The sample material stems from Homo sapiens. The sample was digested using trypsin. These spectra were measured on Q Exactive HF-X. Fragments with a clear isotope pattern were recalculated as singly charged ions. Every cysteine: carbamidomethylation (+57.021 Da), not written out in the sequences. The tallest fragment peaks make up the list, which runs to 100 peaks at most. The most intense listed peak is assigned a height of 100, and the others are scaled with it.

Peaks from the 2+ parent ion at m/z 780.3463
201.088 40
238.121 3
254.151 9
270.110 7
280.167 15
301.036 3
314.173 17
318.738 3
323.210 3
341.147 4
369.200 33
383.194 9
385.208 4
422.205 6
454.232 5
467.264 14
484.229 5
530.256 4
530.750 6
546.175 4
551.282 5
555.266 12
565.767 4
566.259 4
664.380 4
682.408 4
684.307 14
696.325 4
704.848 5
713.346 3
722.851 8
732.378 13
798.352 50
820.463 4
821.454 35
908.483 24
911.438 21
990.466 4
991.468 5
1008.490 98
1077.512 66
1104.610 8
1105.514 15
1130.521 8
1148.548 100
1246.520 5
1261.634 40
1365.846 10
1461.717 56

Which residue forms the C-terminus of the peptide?
Residue: arginine (R).

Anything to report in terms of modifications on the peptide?
Yes; phosphorylation on S5.

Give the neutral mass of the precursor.
1558.678 Da, which is the difference m/z − 1.00728 multiplied by 2.

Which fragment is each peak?
369.200 (y3 +GHR); 484.229 (y4 +D); 555.266 (y5 +A); 684.307 (y6 +E); 798.352 (y7 +N); 911.438 (y8 +L); 1008.490 (y9 +P); 1246.520 (y11 +AS[Phospho]); 201.088 (b2 +AE); 314.173 (b3 +L); 385.208 (b4 +A); 991.468 (y9-NH3); 1077.512 (y10-H3PO4); 1148.548 (y11-H3PO4); 1261.634 (y12-H3PO4); 454.232 (b5-H3PO4); 551.282 (b6-H3PO4)

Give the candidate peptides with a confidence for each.
AELAS[Phospho]PLNEADGHR, very high